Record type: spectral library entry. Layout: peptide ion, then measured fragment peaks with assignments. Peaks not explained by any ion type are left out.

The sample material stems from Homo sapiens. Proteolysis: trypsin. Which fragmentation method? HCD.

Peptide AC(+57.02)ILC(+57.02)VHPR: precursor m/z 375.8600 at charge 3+
781.414|16(y6) 668.331|35(y5) 508.302|18(y4) 409.231|14(y3) 397.168|3(int. C(+57.02)VH)
391.211|14(y6^2) 387.208|4(int. C(+57.02)IL) 334.667|9(y5^2) 326.154|4(y5-NH3^2) 274.123|10(int. C(+57.02)I)
272.172|25(y2) 246.128|24(int. C(+57.02)I-CO) 232.076|13(b2) 227.175|4(int. IL) 204.081|9(a2)
199.181|17(int. IL-CO) 175.119|25(y1) 158.093|3(y1-NH3) 133.043|10(immonium C(cam)) 112.087|4(immonium R-NH3)
110.072|16(immonium H) 86.097|100(immonium L/I)
Match probability: 0.99

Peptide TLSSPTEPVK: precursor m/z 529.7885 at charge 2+
844.443|28(y8) 757.411|6(y7) 670.380|14(y6) 343.236|20(y3) 335.693|6(y6^2)
302.174|2(b3) 215.140|26(b2) 201.125|4(int. LS) 197.130|4(b2-H2O) 187.145|100(a2)
183.112|4(int. LS-H2O) 173.129|3(int. LS-CO) 147.113|18(y1) 130.087|10(y1-NH3) 129.103|18(y1-H2O)
102.056|7(immonium E) 86.097|58(immonium L/I) 84.082|21(immonium K-NH3) 84.045|9(immonium E-H2O) 74.061|7(a1)
Match probability: 0.99